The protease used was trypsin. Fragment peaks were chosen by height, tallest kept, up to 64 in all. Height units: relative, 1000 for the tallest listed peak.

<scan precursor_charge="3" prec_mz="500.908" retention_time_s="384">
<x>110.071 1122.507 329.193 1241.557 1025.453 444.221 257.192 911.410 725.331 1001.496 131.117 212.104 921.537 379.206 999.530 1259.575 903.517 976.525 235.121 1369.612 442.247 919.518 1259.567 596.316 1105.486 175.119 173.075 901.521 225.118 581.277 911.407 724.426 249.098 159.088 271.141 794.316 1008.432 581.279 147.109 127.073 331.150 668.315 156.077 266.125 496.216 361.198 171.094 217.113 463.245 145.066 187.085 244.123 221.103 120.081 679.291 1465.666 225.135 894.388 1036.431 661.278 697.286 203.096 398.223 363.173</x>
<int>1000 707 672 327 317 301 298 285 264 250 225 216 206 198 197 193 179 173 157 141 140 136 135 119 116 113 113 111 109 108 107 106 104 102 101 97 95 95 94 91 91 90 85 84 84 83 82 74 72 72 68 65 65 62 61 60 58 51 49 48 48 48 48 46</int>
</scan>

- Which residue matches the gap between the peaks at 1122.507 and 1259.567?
  The peaks are 137.060 apart, matching histidine (H) with residue mass 137.059.

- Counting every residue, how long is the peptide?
  Peptide length = 13 residues.

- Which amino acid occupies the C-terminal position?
  Arginine [R].

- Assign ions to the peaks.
  m/z 110.07: immonium H
m/z 175.12: y1+
m/z 212.10: internal PN
m/z 235.12: internal HP
m/z 266.13: internal QH
m/z 329.19: y3+
m/z 361.20: b3-H2O+
m/z 363.17: y7++
m/z 379.21: b3+
m/z 444.22: y4+
m/z 581.28: y5+
m/z 668.32: y6+
m/z 679.29: internal PNWGSH
m/z 725.33: y7+
m/z 894.39: y8-NH3+
m/z 911.41: y8+
m/z 1008.43: y9-NH3+
m/z 1025.45: y9+
m/z 1105.49: y10-NH3+
m/z 1122.51: y10+
m/z 1241.56: y11-H2O+
m/z 1259.57: y11+
m/z 1369.61: y12-H2O+

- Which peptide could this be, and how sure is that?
  - LQHPNWGSHN(deam)GPR (prob. 99%)

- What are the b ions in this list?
  b3.

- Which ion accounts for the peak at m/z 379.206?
  The peak at m/z 379.206 belongs to b3+, i.e. the first 3 residues (LQH), charge 1+.

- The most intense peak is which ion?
  m/z 110.071 is assigned as immonium H, that is, the immonium ion of histidine.